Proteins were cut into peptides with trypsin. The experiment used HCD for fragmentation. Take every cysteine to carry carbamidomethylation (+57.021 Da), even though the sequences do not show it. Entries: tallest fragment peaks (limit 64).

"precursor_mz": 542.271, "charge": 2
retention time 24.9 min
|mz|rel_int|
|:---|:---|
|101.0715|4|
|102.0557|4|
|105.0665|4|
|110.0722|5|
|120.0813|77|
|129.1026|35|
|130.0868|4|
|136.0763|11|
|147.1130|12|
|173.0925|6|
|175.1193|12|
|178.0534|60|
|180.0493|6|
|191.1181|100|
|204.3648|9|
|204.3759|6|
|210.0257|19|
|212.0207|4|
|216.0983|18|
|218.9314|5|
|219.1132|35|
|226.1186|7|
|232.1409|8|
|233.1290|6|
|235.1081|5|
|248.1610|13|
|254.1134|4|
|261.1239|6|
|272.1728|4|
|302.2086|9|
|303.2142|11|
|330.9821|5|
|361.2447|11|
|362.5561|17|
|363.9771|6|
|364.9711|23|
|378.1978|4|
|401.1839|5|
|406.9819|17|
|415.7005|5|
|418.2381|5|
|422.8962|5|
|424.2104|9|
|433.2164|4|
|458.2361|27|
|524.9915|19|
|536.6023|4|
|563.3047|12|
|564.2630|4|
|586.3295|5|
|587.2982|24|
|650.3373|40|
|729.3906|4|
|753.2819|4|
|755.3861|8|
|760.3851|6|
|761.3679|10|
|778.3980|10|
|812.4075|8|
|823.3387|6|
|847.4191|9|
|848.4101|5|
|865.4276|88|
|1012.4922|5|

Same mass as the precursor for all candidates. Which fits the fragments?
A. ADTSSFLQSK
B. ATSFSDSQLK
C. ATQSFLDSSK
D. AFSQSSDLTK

Candidate D: AFSQSSDLTK.

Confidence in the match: 99%
Fragment ions: 191.1181 [a2]; 865.4276 [y8]; 120.0813 [imm. F]; 650.3373 [y6]; 129.1026 [y1-H2O]; 219.1132 [b2]; 216.0983 [internal SQ]; 248.1610 [y2]; 147.1130 [y1]; 563.3047 [y5]; 361.2447 [y3]; 778.3980 [y7]; 761.3679 [y7-NH3]; 424.2104 [y8-H2O++]; 847.4191 [y8-H2O]; 760.3851 [y7-H2O]; 1012.4922 [y9]; 235.1081 [internal FS]; 101.0715 [imm. Q]; 433.2164 [y8++]; 130.0868 [y1-NH3]